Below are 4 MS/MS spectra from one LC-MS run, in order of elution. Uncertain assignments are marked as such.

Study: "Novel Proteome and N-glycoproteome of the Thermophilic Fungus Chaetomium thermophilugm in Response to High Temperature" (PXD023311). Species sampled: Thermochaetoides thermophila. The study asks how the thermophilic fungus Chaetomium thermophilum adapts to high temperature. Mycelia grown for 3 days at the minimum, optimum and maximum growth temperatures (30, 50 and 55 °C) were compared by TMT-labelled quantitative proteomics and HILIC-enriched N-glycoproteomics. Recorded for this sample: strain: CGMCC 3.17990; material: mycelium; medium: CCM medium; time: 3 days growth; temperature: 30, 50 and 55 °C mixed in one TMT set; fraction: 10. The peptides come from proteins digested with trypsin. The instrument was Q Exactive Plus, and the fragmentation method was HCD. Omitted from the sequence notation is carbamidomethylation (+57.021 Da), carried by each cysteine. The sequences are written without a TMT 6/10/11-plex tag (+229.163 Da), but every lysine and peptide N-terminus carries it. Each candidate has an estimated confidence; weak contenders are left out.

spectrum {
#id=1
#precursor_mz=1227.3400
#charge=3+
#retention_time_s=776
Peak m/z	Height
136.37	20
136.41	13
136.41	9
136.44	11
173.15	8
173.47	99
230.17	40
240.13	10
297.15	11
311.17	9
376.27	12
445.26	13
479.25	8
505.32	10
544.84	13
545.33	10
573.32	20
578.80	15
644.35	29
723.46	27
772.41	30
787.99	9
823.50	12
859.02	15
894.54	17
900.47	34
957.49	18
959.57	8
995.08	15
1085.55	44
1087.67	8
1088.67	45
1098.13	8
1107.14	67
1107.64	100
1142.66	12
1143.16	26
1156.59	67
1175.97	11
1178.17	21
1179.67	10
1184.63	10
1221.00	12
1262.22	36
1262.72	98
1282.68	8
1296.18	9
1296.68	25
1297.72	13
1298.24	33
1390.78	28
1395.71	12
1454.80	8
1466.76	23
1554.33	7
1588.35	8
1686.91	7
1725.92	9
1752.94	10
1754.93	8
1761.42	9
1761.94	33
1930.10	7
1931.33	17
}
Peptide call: SQQAQQGQAPAAAPQAEAAAEKPKEEK at M+1
P(correct): 65%
Runners-up: SQQAQQGQAPAAAPQ[Deamidated]AEAAAEKPKEEK, probability 20%
Protein match: Polyadenylate-binding protein (CTHT_0042990, G0SAP2) | Protein positions: 745-771 | Organism: Chaetomium thermophilum | Observed mass: 3678.998 Da (M+1 peak)
Interpreted peaks, taking the likeliest candidate:
y14++ 13C 1107.64
y18++ 13C 1262.72
b9 1156.59
y14++ 1107.14
y5 1088.67
b8 1085.55
tag ion 230.17
y18++ 1262.22
b6 900.47
b5 772.41
b4 644.35
y6++ 723.46
y15++ 13C 1143.16
b22++ 13C 1296.68
b13 1466.76
y16++ 1178.17
b3 573.32
b7 957.49
y10++ 894.54
y9++ 859.02
y5++ 544.84
b2 445.26
y15++ 1142.66
y8++ 823.50
parent-H2O+++ 1221.00
y1 376.27
b12 1395.71
int QAP 297.15
a3 545.33
int APA 240.13
y2 505.32
b22++ 1296.18
int APAA 311.17
y7++ 787.99
y14-H2O++ 1098.13

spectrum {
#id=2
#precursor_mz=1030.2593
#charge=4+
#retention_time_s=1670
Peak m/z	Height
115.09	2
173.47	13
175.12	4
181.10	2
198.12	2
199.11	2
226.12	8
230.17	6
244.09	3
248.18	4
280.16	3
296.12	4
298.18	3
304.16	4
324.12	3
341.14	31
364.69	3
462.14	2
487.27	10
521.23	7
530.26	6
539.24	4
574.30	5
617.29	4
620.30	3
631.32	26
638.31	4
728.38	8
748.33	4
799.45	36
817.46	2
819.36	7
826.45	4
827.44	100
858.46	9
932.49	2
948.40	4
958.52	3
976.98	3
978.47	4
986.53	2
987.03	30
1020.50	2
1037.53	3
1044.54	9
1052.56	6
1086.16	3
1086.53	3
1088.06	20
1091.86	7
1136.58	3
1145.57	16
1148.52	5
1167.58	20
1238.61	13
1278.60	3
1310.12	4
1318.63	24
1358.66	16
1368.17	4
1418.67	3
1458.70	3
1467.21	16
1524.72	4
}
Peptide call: AADSGPVPQDPTVCW[Oxidation]DSNGTVKPISLEAMSPEER at M+3
P(correct): 98%
Runners-up: none close
Mods: oxidation on W15 | Chemical formula: C170[13C]8H282N44[15N]2O61S2 | Intensity explained: 66% | Cleavages seen: 19 of 33 | Protein match: GYF domain-containing protein (CTHT_0064880, G0SG34) | Protein positions: 159-192 | Organism: Chaetomium thermophilum | Observed mass: 4117.008 Da (M+3 peak) | Residues the ladder does not order: A1-D3, P8-Q9, P11-N18, T20-V21, P23-I24, S25-L26, P31-E32
Interpreted peaks:
b7 827.44
a7 799.45
int PQD 341.14
y16++ 987.03
b5 631.32
b10 1167.58
y12 1358.66
b3 487.27
y13++ 858.46
b6 728.38
int PQ 226.12
y7 819.36
y4 530.26
tag ion 230.17
b9 1052.56
y10 1148.52
b4 574.30
y8 948.40
y5 617.29
y6 748.33
int PQDPTV 638.31
int PQDPT 539.24
y1 175.12
y2 304.16
int PTV 298.18
y15++ 958.52
int PTV-H2O 280.16
y19-NH3++ 1136.58
int QD 244.09
int PT 199.11
int PT-H2O 181.10
int PQ-CO 198.12

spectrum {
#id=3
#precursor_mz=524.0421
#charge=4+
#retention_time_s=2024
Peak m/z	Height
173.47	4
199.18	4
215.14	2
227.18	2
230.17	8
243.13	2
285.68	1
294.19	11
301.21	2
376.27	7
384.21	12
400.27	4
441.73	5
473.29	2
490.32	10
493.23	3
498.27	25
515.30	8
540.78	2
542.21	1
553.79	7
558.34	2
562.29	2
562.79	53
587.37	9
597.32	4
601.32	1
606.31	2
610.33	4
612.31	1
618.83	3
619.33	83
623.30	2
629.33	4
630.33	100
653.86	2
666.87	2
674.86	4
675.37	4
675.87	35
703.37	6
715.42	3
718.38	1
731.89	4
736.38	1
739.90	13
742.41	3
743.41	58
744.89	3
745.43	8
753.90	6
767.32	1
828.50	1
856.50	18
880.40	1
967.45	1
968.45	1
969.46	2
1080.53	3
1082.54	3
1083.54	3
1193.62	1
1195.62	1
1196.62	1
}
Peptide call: AVDDILLELDGTPNK plus a sodium ion in place of a proton (+21.982 Da), site not determined
P(correct): 90%
Runners-up: none close
Protein match: Enolase (CTHT_0067300, G0SGR6) | Protein positions: 89-103 | Organism: Chaetomium thermophilum | Observed mass: 2092.139 Da
Interpreted peaks:
b4 630.33
y9++ 619.33
b5 743.41
y8++ 562.79
y10++ 675.87
y7++ 498.27
b6 856.50
y3++ 294.19
y2 490.32
y3 587.37
b3 515.30
tag ion 230.17
y1 376.27
y8-H2O++ 553.79
y6++ 441.73
int IL-CO 199.18
y9-H2O++ 610.33
b2 400.27
a5 715.42
int LELD[Cation:Na] 493.23
b1 301.21
int LE 243.13
y10-H2O++ 666.87
int LE-CO 215.14
y2-NH3 473.29
int IL 227.18
a6 828.50
y3-NH3++ 285.68

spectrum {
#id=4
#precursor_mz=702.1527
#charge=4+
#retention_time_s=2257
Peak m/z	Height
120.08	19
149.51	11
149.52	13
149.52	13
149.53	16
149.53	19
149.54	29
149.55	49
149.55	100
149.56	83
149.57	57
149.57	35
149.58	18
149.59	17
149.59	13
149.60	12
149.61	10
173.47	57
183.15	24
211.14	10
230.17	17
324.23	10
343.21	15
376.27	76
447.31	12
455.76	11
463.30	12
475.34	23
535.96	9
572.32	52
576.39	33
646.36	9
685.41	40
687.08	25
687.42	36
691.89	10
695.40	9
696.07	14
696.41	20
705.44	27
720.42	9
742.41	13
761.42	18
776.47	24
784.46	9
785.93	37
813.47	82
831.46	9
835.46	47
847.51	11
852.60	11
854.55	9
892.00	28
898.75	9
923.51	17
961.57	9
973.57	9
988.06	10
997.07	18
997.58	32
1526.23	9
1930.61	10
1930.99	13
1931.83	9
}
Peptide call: ENVLQPLLVSTSAIELAAETVK, carrying a sodium ion in place of a proton (+21.982 Da) at an undetermined site
P(correct): 90%
Runners-up: none close
Protein match: T-complex protein 1 subunit delta (CTHT_0054460, G0SBR0) | Protein positions: 524-545 | Organism: Chaetomium thermophilum | Observed mass: 2804.582 Da
Interpreted peaks:
b5 813.47
y1 376.27
b3 572.32
y14++ 835.46
b4 685.41
y13++ 785.93
y3 576.39
y17++ 13C 997.58
y15++ 892.00
y4 705.44
y5 776.47
y2 475.34
y17++ 997.07
tag ion 230.17
y12++ 742.41
y6 847.51
y17-H2O++ 988.06
y11++ 691.89
int PLL 324.23